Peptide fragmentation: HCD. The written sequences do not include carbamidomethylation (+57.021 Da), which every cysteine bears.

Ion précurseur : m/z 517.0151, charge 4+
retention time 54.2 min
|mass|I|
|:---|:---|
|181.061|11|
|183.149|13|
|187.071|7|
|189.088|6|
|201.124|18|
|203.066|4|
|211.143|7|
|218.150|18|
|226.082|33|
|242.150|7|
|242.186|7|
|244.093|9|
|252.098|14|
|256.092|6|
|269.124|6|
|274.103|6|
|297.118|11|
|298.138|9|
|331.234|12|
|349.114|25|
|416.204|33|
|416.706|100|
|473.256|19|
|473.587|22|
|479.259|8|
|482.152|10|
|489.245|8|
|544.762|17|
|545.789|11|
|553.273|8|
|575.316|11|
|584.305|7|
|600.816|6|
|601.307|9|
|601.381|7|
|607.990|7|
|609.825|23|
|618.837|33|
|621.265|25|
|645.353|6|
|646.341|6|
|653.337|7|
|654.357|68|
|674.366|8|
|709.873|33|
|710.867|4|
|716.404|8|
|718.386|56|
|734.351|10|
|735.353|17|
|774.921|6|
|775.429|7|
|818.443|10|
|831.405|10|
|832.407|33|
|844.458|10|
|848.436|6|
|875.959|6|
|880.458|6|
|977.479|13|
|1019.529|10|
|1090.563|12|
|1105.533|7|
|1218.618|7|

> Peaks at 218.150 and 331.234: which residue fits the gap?
The distance between the peaks is 113.084, which fits the residue mass of leucine or isoleucine (L/I), 113.084.

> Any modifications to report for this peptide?
No reportable modification.

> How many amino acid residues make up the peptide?
The peptide has 19 residues.

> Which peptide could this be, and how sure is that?
1. ENADSLQASLRPHADELKA, near certain, 99%

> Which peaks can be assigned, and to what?
internal-AD: 187.071
y2-NH3: 201.124
internal-DS: 203.066
y2: 218.150
b2-H2O: 226.082
internal-LQ: 242.150
internal-LK: 242.186
b2: 244.093
internal-ADS-H2O: 256.092
internal-ADS: 274.103
b3-H2O: 297.118
y3: 331.234
y13+++: 479.259
y10++: 575.316
y16+++: 584.305
y17+++: 607.990
y11++: 618.837
y12-H2O++: 645.353
y6: 646.341
y12++: 654.357
y13-NH3++: 709.873
y13++: 718.386
y14++: 774.921
y14++ isotope: 775.429
y15++: 818.443
y16++: 875.959
y8: 880.458
y9-NH3: 1019.529

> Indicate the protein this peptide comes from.
Apolipoprotein A-IV (APOA4, P06727), residues 170 to 188.

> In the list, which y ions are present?
y2, y3, y6, y8, y10, y11, y12, y13, y14, y15, y16 and y17.